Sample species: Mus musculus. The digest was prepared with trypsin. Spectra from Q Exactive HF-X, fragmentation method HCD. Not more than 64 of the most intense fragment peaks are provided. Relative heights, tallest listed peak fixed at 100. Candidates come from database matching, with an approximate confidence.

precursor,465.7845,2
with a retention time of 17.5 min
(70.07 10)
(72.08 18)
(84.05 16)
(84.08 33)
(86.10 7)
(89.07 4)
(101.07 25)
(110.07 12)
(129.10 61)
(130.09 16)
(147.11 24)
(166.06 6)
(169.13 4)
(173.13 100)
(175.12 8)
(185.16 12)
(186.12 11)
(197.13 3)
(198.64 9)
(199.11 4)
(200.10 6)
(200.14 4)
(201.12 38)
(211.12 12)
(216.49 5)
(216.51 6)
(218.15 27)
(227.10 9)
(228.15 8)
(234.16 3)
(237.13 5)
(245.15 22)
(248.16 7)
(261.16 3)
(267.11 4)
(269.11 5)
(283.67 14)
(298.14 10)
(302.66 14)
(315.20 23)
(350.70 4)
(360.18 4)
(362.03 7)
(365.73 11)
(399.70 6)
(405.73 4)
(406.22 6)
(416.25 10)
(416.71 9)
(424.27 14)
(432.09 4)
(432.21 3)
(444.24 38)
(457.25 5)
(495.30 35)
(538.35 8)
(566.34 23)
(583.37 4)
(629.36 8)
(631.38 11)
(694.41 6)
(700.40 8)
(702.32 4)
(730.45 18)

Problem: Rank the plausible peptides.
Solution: TVVSKTPAK
Assignment confidence: 99%
Other possibilities: none in contention

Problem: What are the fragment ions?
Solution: {"y1": 147.11, "y2": 218.15, "y3": 315.20, "y4": 416.25, "y6": 631.38, "y7": 730.45, "y7^2": 365.73, "b2": 201.12, "y1-18": 129.10, "y1-17": 130.09, "y2-18": 200.14, "a2": 173.13, "immonium P": 70.07, "immonium V": 72.08, "immonium K-17": 84.08}
Further peaks fit a co-eluting peptide: ARPVAAQAGKPEAK (3+, m/z 465.27): b2 228.15, b4 424.27, y4 444.24, b5 495.30, b6 566.34, y6 629.36, y7 700.40